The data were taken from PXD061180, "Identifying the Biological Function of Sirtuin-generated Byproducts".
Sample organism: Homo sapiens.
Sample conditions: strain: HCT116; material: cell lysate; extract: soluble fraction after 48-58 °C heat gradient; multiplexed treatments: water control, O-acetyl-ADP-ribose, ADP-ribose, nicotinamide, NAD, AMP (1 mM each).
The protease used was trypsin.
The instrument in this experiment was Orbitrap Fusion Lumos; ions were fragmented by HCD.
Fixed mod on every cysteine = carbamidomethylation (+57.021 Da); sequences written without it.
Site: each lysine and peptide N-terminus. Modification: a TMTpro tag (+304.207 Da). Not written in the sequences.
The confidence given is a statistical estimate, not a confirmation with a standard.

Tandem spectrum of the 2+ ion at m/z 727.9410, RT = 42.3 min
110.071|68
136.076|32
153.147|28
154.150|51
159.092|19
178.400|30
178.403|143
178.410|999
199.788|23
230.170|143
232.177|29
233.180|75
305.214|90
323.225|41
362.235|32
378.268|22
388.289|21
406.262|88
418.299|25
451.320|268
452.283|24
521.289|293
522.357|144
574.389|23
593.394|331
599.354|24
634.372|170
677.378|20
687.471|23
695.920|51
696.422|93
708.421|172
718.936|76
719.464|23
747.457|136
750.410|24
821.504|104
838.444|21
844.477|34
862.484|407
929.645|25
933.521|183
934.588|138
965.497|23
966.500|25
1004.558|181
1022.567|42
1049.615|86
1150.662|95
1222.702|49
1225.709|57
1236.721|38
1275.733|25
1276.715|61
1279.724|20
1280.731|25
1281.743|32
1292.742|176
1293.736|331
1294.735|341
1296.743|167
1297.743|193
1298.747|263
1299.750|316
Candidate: TDLLDAAK
Est. probability: 0.99
Monoisotopic mass: 1453.8637 Da
Error: +2.5 ppm
Cleavages seen: 7 of 7
From protein: AMP deaminase 2 (AMPD2, Q01433)
Position in protein: 181-188
Residues whose order the peaks leave open: none
Assigned peaks:
* 862.48 = b5
* 593.39 = y3
* 521.29 = b2
* 451.32 = y1
* 933.52 = b6
* 1004.56 = b7
* 708.42 = y4
* 634.37 = b3
* 522.36 = y2
* 934.59 = y6
* 747.46 = b4
* 821.50 = y5
* 305.21 = intact tag
* 406.26 = b1
* 1049.62 = y7
* 718.94 = parent-18^2+
* 844.48 = b5-18
* 719.46 = a4
* 378.27 = a1